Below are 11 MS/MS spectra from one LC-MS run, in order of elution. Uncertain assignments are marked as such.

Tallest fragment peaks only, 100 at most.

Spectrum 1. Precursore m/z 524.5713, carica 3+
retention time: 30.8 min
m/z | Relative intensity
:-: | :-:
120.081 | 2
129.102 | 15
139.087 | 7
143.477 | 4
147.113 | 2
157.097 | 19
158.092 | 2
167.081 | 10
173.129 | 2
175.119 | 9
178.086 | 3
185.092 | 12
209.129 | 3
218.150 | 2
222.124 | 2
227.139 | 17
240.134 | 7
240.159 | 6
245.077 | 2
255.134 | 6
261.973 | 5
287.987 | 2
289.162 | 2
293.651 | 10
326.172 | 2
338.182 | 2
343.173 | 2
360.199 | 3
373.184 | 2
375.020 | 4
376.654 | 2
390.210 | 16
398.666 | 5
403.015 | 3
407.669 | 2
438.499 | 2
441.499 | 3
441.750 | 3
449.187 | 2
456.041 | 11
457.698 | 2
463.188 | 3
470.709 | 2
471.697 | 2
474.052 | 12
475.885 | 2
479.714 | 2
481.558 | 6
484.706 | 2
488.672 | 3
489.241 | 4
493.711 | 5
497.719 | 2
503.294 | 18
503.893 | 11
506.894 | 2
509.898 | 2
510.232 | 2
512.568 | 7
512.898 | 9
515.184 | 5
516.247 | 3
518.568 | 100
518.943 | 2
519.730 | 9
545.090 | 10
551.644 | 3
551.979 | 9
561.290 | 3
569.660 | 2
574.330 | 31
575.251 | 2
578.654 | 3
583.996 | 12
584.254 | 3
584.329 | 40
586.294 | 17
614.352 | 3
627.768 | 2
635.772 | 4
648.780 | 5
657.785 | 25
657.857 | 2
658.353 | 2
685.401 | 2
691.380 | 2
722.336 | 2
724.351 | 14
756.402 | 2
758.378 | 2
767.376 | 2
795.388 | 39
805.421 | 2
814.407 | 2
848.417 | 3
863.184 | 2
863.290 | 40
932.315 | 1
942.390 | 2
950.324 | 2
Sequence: EKFEIETAPENAR, carrying a calcium ion in place of two protons (+37.947 Da) at an undetermined site
Certainty: probable, 90%
Organism: Caenorhabditis elegans
Assigned peaks: y1 = 175.119, y3 = 360.199, y4 = 489.241, y5 = 586.294, y5^2+ = 293.651, y7 = 758.378, y8^2+ = 463.188, y9^2+ = 519.730, y10^2+ = 584.254, y11^2+ = 657.785, y12^3+ = 481.558, b6^2+ = 407.669, b8^2+ = 493.711, y1-NH3 = 158.092, y3-NH3 = 343.173, y10-H2O^2+ = 575.251, y11-H2O^2+ = 648.780, b2-H2O = 240.134, b4-H2O = 516.247, b6-H2O^2+ = 398.666, b7-H2O^2+ = 449.187, b8-H2O^2+ = 484.706, parent-H2O^3+ = 518.568, imm F = 120.081

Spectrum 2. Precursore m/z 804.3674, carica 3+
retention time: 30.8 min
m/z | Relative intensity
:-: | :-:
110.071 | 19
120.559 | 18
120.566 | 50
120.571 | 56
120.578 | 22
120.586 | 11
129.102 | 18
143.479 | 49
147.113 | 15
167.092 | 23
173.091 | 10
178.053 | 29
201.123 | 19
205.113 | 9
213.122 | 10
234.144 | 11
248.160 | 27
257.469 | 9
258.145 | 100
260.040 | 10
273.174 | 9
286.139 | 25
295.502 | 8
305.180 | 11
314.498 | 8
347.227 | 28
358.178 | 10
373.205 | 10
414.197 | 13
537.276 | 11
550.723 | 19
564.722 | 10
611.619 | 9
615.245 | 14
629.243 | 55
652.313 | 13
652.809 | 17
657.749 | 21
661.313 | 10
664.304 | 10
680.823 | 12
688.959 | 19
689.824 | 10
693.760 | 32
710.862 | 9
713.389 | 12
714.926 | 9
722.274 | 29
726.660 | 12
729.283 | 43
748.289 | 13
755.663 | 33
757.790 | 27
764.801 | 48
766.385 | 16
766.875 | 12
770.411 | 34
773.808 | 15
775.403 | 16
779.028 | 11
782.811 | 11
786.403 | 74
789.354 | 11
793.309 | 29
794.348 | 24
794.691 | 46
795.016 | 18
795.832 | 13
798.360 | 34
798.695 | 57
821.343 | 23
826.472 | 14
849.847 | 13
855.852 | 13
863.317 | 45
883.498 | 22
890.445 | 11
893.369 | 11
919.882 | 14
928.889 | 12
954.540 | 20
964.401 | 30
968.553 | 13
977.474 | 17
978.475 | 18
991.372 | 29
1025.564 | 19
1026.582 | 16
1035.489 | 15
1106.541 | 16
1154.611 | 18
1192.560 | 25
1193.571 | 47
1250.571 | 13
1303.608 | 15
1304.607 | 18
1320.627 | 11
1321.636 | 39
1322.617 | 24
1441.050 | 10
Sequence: MEESRDDQHEE[+57.0215]AALSAAHLSK
Certainty: outside chance, 35%
Next best: MEESRDDQHEEAALSAAH[+57.0215]LSK, outside chance, 10%; something else, uncertain, 55%
Assigned peaks under the best match: y1 = 147.113, y2 = 234.144, y3 = 347.227, y7 = 713.389, y8 = 826.472, y10 = 968.553, y11 = 1154.611, y13^2+ = 710.862, b6 = 748.289, b7 = 863.317, b8 = 991.372, b9^2+ = 564.722, b10^2+ = 629.243, b11^2+ = 722.274, b12^2+ = 757.790, b13^2+ = 793.309, b14^2+ = 849.847, b15^2+ = 893.369, b16^2+ = 928.889, b17^2+ = 964.401, y1-H2O = 129.102, y14-NH3^2+ = 766.385, b5-H2O = 615.245, b16-H2O^2+ = 919.882, parent-H2O^3+ = 798.360, parent-NH3^3+ = 798.695, imm H = 110.071

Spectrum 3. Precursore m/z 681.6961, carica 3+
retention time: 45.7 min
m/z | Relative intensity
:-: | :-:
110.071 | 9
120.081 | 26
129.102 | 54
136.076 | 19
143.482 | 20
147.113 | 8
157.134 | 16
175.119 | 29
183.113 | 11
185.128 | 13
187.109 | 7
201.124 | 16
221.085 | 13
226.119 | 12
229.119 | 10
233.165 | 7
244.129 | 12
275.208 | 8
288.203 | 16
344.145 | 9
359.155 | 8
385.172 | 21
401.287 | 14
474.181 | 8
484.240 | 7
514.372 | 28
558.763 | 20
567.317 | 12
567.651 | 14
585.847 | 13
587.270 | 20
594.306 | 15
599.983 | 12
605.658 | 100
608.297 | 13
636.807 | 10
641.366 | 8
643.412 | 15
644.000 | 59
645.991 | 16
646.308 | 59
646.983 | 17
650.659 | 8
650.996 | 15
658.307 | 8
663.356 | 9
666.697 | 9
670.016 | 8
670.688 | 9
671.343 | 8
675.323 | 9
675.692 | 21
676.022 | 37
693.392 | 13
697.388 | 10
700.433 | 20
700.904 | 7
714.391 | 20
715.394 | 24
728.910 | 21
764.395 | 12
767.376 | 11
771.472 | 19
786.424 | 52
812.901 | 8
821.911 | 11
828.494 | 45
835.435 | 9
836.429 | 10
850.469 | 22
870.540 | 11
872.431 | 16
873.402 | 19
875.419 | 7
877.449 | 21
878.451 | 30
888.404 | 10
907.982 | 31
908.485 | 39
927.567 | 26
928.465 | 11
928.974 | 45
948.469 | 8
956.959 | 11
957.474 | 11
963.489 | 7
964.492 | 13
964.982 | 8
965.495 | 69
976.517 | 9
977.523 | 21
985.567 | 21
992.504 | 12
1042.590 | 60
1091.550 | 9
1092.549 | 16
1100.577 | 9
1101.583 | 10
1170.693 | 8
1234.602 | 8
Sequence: IDDKDASQKDVQE[+57.0215]LLLR
Certainty: favoured, 70%
Next best: something else, outside chance, 30%
Assigned peaks: y1 = 175.119, y2 = 288.203, y3 = 401.287, y4 = 514.372, y5 = 700.433, y6 = 828.494, y7 = 927.567, y8 = 1042.590, y9 = 1170.693, y9^2+ = 585.847, y11^2+ = 693.392, y12^2+ = 728.910, y13^2+ = 786.424, y14^2+ = 850.469, y14^3+ = 567.317, y15^2+ = 907.982, y15^3+ = 605.658, y16^2+ = 965.495, y16^3+ = 644.000, b2 = 229.119, b3 = 344.145, b5 = 587.270, b6 = 658.307, b8 = 873.402, b10^2+ = 558.763, b11^2+ = 608.297, b14^2+ = 821.911, b15^2+ = 878.451, y10-NH3^2+ = 641.366, b14-H2O^2+ = 812.901, a2 = 201.124, parent-H2O^3+ = 675.692, parent-NH3^3+ = 676.022, int. DDK = 359.155, int. DDKD = 474.181, y14^3+ isotope = 567.651, y15^2+ isotope = 908.485

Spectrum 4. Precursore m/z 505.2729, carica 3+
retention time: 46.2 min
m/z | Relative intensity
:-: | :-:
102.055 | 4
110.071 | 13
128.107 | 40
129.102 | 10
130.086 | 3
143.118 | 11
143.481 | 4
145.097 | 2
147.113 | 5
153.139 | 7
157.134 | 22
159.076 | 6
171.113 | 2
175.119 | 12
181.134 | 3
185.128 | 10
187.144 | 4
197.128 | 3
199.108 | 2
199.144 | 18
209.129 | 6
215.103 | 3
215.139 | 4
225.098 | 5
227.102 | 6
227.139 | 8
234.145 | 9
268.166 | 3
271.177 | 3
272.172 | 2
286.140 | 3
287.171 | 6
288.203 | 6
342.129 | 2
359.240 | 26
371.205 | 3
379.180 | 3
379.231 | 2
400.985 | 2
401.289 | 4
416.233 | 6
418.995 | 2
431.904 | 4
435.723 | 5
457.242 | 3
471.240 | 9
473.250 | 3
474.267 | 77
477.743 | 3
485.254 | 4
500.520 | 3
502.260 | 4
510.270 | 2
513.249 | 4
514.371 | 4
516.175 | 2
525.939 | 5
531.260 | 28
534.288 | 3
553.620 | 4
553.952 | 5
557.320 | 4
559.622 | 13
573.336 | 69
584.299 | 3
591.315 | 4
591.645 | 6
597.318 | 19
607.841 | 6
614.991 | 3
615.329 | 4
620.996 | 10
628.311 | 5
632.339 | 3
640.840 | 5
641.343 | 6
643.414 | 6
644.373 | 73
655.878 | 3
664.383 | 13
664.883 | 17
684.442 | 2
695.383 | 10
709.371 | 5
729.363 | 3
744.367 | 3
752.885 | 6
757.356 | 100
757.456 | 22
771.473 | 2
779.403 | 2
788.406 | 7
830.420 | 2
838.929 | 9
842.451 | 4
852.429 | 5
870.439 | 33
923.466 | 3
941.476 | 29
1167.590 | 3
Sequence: no confident match

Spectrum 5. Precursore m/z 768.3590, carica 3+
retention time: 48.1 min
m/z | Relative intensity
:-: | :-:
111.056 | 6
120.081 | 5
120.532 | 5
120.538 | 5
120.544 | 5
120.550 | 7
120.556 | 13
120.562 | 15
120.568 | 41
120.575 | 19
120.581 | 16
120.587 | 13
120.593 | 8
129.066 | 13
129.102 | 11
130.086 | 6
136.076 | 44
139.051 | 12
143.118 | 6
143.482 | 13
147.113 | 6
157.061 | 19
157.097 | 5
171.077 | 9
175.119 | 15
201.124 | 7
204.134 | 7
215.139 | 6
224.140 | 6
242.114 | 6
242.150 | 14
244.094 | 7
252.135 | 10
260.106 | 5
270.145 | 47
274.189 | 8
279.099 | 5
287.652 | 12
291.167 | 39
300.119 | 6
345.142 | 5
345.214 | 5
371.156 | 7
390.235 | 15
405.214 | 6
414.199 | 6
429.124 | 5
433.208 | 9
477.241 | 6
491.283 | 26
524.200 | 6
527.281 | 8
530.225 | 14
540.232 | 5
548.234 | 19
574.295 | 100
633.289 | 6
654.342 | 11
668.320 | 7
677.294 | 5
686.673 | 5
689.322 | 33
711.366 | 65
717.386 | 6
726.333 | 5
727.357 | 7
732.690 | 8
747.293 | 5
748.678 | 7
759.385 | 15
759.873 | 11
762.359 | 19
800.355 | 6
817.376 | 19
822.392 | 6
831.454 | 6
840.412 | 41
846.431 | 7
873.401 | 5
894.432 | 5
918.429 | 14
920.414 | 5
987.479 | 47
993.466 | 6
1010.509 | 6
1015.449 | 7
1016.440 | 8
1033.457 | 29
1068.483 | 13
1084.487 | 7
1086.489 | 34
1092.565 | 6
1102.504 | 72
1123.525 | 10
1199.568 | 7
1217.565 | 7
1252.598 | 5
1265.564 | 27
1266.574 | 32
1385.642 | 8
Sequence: ST[-18.0106]VGSILDDSELADTQDPSTNR
Certainty: outside chance, 35%
Next best: S[-18.0106]TVGSILDDSELADTQDPSTNR, outside chance, 25%; STVGSILDDS[-18.0106]ELADTQDPSTNR, outside chance, 5%; STVGSILD[-18.0106]DSELADTQDPSTNR, outside chance, 5%; something else, outside chance, 30%
Assigned peaks under the best match: y1 = 175.119, y4 = 477.241, y5 = 574.295, y5^2+ = 287.652, y6 = 689.322, y7 = 817.376, y8 = 918.429, y9 = 1033.457, y11 = 1217.565, b2 = 171.077, b3 = 270.145, b5 = 414.199, b6 = 527.281, b11 = 1086.489, b12 = 1199.568, b14 = 1385.642, y7-NH3 = 800.355, y9-H2O = 1015.449, b3-H2O = 252.135, b11-H2O = 1068.483, b13-H2O = 1252.598, a3 = 242.150, parent-H2O^3+ = 762.359, int. DPS = 300.119, int. DTQ = 345.142

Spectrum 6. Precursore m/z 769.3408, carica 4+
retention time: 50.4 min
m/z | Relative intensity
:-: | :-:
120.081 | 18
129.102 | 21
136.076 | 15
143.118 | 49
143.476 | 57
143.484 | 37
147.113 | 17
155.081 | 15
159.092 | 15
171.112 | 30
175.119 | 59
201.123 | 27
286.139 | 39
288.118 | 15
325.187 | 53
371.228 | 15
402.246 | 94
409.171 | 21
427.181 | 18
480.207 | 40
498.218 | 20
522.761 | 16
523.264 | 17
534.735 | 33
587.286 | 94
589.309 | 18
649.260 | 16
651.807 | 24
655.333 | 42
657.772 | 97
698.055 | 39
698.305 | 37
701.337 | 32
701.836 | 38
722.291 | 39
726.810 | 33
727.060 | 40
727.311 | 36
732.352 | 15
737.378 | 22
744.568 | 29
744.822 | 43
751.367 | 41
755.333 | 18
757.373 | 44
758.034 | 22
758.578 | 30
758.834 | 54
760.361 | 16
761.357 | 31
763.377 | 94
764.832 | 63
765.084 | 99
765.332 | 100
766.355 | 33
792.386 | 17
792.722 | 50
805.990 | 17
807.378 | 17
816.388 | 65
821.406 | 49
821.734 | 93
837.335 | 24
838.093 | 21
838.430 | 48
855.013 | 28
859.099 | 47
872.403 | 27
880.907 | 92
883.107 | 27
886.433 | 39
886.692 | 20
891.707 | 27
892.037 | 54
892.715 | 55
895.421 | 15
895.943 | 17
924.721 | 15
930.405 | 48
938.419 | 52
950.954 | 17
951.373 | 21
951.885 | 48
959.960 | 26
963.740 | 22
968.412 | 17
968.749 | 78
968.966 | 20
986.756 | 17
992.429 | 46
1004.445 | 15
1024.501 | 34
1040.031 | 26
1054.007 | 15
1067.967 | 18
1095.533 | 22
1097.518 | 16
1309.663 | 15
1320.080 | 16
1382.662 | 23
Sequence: VADILFNEQMDETEVEERNEQDVQR with a potassium ion in place of a proton (+37.956 Da); the site is not settled
Certainty: probable, 90%
Organism: Caenorhabditis elegans
Assigned peaks: y1 = 175.119, y3 = 402.246, y8^2+ = 522.761, y9^2+ = 587.286, y10^2+ = 651.807, y11^2+ = 701.337, y13^2+ = 816.388, y14^2+ = 880.907, y15^2+ = 938.419, y17^2+ = 1067.967, y19^3+ = 805.990, y20^3+ = 855.013, y21^3+ = 892.715, y22^3+ = 930.405, y22^4+ = 698.055, y23^3+ = 968.749, y23^4+ = 726.810, y24^3+ = 992.429, y24^4+ = 744.568, b2 = 171.112, b3 = 286.139, y13-H2O^2+ = 807.378, y14-NH3^2+ = 872.403, a2 = 143.118, parent-H2O^4+ = 764.832, parent-NH3^4+ = 765.084, imm F = 120.081, y8^2+ isotope = 523.264, y22^4+ isotope = 698.305, y11^2+ isotope = 701.836, y23^4+ isotope = 727.060, y23^4+ 2nd isotope = 727.311, y24^4+ isotope = 744.822, parent-NH3^4+ isotope = 765.332

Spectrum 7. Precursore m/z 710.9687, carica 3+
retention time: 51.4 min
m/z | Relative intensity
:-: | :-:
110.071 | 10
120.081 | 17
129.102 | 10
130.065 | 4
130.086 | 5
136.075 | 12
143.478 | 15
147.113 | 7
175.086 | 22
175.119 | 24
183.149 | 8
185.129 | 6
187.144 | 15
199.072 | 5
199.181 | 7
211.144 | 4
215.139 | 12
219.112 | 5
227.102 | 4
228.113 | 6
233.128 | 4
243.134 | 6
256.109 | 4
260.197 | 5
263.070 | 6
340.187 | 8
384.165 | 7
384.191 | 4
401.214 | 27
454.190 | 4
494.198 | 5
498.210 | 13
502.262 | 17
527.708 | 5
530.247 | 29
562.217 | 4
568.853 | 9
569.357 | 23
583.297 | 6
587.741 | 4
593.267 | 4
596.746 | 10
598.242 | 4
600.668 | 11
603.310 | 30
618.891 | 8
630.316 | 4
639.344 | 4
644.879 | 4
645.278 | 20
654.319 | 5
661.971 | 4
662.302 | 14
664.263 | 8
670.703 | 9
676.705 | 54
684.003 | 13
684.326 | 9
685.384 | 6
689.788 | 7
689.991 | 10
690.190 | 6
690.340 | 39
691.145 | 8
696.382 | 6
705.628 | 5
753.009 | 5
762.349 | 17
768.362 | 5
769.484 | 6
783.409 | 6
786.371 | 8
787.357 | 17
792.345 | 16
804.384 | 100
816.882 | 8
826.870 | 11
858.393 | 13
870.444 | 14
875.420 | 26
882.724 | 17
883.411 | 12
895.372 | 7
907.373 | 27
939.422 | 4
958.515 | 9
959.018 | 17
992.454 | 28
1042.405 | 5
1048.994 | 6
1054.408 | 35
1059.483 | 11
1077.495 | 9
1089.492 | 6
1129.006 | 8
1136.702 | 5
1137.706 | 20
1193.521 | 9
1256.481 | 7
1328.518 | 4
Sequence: no reliable match

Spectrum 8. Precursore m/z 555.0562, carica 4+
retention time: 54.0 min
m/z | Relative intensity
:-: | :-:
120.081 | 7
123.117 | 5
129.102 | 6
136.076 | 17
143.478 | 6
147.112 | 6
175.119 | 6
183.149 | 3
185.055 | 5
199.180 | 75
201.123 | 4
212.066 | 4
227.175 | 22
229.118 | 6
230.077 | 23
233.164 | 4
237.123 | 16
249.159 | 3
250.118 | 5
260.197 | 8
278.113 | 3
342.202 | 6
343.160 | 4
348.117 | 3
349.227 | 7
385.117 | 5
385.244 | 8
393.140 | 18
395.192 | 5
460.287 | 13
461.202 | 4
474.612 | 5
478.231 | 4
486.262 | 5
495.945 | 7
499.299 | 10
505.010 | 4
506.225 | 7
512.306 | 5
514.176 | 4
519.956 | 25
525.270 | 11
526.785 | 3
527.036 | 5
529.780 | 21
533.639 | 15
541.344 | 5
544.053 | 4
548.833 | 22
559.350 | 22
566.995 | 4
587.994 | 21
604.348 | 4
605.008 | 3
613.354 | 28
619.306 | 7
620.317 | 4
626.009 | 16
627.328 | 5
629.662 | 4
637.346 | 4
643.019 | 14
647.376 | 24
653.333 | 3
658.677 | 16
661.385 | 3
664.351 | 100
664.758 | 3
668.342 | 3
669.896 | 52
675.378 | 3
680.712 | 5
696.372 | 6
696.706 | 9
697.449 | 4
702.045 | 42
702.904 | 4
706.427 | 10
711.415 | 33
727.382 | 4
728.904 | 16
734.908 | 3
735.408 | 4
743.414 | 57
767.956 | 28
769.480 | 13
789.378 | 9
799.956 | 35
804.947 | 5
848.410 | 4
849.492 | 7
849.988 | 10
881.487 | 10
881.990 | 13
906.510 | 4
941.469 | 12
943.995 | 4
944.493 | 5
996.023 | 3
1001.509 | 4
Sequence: ILDNYLM[+15.9949]LEVK[+57.0215]DRPVIGR
Certainty: uncertain, 55%
Next best: ILDNYLM[+15.9949]LEVKD[+57.0215]RPVIGR, outside chance, 20%; something else, outside chance, 25%
Assigned peaks under the best match: y1 = 175.119, y5 = 541.344, y6 = 697.449, y6^2+ = 349.227, y8^2+ = 499.299, y9^2+ = 548.833, y10^2+ = 613.354, y11^2+ = 669.896, y12^2+ = 743.414, y12^3+ = 495.945, y13^2+ = 799.956, y13^3+ = 533.639, y14^2+ = 881.487, y14^3+ = 587.994, y15^3+ = 626.009, y16^2+ = 996.023, y16^3+ = 664.351, y17^3+ = 702.045, y17^4+ = 526.785, b2 = 227.175, b3 = 342.202, b5 = 619.306, y10-H2O^2+ = 604.348, y11-NH3^2+ = 661.385, y12-CH4SO^2+ = 711.415, y13-CH4SO^2+ = 767.956, y14-CH4SO^2+ = 849.492, a2 = 199.180, int. LD-CO = 201.123, int. LD = 229.118, int. DN = 230.077, int. NY-CO = 250.118, int. NY = 278.113, int. LDN = 343.160, int. DNY = 393.140, int. LDNY = 506.225, imm Y = 136.076, y17^4+ isotope = 527.036, y14-CH4SO^2+ isotope = 849.988, y14^2+ isotope = 881.990

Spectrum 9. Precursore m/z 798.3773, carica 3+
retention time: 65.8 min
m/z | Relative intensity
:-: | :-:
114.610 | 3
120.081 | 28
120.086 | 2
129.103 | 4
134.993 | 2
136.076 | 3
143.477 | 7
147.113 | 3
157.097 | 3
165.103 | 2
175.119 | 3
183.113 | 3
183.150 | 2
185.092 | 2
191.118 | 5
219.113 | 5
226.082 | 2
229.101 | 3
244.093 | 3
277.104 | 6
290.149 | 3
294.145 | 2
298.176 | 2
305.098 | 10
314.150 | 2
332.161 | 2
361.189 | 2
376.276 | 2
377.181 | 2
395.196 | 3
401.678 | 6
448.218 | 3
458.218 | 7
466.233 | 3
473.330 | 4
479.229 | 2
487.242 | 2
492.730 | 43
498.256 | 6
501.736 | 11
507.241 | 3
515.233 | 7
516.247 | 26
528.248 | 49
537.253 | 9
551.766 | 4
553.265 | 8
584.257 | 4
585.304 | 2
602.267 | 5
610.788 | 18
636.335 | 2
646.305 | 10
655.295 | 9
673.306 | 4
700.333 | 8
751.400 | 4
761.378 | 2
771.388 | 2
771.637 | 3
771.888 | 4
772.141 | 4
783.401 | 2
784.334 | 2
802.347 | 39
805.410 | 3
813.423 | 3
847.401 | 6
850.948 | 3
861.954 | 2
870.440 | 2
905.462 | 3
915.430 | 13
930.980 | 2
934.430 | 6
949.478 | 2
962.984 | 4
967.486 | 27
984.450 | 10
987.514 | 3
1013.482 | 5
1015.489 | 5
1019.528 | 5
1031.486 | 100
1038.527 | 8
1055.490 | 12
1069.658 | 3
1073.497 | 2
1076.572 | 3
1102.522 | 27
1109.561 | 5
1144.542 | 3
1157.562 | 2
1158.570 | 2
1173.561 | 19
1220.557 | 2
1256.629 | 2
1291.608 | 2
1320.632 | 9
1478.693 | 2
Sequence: [+42.0106]-MMPLSAEISAFAAPSFFSAM[+15.9949]TK
Certainty: uncertain, 50%
Next best: something else, uncertain, 50%
Assigned peaks: y1 = 147.113, y3 = 395.196, y4 = 466.233, y5 = 553.265, y6 = 700.333, y7 = 847.401, y8 = 934.430, y9 = 1031.486, y9^2+ = 516.247, y10 = 1102.522, y10^2+ = 551.766, y11 = 1173.561, y12 = 1320.632, y14 = 1478.693, b2 = 305.098, b4 = 515.233, b5 = 602.267, b6 = 673.306, b7 = 802.347, b8 = 915.430, b10 = 1073.497, b11 = 1220.557, b12 = 1291.608, y1-H2O = 129.103, y3-H2O = 377.181, y4-H2O = 448.218, y6-CH4SO = 636.335, y7-CH4SO = 783.401, y8-CH4SO = 870.440, y9-CH4SO = 967.486, y9-H2O = 1013.482, y9-H2O^2+ = 507.241, y10-CH4SO = 1038.527, y11-CH4SO = 1109.561, y12-CH4SO = 1256.629, b5-H2O = 584.257, b6-H2O = 655.295, b7-H2O = 784.334, b9-H2O = 984.450, b10-H2O = 1055.490, a2 = 277.104, a4 = 487.242, int. PS-CO = 157.097, int. PS = 185.092, int. AF-CO = 191.118, int. AF = 219.113, int. MP = 229.101, int. AFA = 290.149, int. PLS = 298.176, int. PSF-H2O = 314.150, int. PSF = 332.161, int. AFAA = 361.189, int. PSFF = 479.229, int. PLSAE = 498.256, imm F = 120.081

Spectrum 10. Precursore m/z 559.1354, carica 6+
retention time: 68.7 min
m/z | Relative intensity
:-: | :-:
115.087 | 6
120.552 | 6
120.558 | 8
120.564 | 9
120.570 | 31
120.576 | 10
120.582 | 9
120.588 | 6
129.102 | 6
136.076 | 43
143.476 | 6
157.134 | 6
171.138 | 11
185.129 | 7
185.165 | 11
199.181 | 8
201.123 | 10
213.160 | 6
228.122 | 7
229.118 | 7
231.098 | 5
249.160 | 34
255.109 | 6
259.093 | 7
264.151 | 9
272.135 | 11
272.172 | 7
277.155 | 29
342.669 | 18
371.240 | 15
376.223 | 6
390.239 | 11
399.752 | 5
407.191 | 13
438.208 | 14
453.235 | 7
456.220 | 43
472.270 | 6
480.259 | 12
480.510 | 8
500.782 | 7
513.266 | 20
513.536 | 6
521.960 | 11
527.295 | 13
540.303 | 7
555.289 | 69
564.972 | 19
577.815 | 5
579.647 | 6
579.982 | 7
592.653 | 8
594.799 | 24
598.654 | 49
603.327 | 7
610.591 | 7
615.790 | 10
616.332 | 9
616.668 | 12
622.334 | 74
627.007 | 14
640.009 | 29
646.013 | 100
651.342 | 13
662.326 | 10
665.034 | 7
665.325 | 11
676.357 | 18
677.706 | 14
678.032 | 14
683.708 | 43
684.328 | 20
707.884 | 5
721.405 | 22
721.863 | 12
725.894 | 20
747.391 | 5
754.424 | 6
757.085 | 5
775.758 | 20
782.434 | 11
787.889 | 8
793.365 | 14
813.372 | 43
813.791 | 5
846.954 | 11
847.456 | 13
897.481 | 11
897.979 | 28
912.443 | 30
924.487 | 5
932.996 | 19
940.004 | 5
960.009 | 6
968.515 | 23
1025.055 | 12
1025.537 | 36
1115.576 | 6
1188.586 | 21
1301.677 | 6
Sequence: DRPSVEEVIYLLAATELVHVDSDKNK[+57.0215]VPR
Certainty: outside chance, 35%
Next best: DRPSVEEVIYLLAATELVHVDSDK[+57.0215]NKVPR, outside chance, 35%; something else, outside chance, 30%
Assigned peaks under the best match: y2 = 272.172, y3 = 371.240, y6^2+ = 399.752, y8^2+ = 500.782, y9 = 1115.576, y11^2+ = 676.357, y12^2+ = 725.894, y13^2+ = 782.434, y13^3+ = 521.960, y14^2+ = 846.954, y14^3+ = 564.972, y15^2+ = 897.481, y15^3+ = 598.654, y16^2+ = 932.996, y16^3+ = 622.334, y17^2+ = 968.515, y17^3+ = 646.013, y18^2+ = 1025.055, y18^3+ = 683.708, y19^3+ = 721.405, y20^3+ = 775.758, b2 = 272.135, b4 = 456.220, b5 = 555.289, b6 = 684.328, b6^2+ = 342.669, b7 = 813.372, b7^2+ = 407.191, b8 = 912.443, b9 = 1025.537, b9^2+ = 513.266, b10 = 1188.586, b10^2+ = 594.799, b11 = 1301.677, b11^2+ = 651.342, b12^2+ = 707.884, y16-NH3^2+ = 924.487, y17-NH3^2+ = 960.009, b2-NH3 = 255.109, b4-H2O = 438.208, a5 = 527.295, int. LA-CO = 157.134, int. LA = 185.129, int. VI-CO = 185.165, int. VE-CO = 201.123, int. VI = 213.160, int. VE = 229.118, int. TE = 231.098, int. IY-CO = 249.160, int. EE = 259.093, int. IY = 277.155, int. VIY = 376.223, int. IYL = 390.239, imm Y = 136.076, y14^2+ isotope = 847.456

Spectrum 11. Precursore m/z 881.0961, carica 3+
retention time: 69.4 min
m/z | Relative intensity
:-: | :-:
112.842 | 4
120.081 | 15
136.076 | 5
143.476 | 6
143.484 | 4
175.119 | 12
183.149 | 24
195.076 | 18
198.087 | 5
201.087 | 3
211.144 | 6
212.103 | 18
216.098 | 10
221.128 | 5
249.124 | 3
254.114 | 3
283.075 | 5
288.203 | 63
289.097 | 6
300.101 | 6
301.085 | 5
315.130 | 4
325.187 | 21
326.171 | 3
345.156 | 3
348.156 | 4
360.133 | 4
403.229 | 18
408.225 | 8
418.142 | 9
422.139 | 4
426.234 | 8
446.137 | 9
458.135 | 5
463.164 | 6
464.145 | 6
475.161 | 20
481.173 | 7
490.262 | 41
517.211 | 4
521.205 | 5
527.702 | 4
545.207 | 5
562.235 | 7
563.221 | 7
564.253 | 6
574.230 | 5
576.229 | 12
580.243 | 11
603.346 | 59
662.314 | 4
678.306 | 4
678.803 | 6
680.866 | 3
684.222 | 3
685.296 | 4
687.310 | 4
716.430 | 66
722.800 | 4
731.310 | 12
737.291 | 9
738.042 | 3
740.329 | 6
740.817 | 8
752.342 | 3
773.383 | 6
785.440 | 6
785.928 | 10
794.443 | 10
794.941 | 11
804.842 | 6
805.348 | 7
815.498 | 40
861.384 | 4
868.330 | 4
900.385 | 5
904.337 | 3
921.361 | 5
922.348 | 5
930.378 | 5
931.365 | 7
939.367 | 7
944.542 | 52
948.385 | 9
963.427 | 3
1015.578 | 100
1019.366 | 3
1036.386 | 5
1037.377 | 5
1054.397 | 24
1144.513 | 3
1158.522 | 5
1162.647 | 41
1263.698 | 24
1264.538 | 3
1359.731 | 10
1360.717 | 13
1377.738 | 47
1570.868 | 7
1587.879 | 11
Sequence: no confident match

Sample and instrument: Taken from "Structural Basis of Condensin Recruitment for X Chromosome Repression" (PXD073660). The sample was obtained from Caenorhabditis elegans. The study asks how the C. elegans dosage compensation condensin IDC is recruited to the X chromosomes and identifies SDC-3 as an adaptor binding the DPY-27 elbow. Purified recombinant condensin IDC subcomplexes and SDC-3 fragments were cross-linked with BS3 and analysed by cross-linking mass spectrometry to support cryo-EM structural modelling. Recombinant proteins cross-linked with 0.5 mM BS3, cross-linked bands excised from SDS-PAGE, in-gel trypsin digest; Vanquish Neo with 50 cm µPAC Neo column, 60 min gradient; Orbitrap Ascend DDA, stepped HCD. Recorded for this sample: treatment: BS3 cross-linking; dose: 0.5 mM BS3; extract: in-gel trypsin digest of cross-linked bands. Cleaved with trypsin. Instrument of acquisition: Orbitrap Ascend.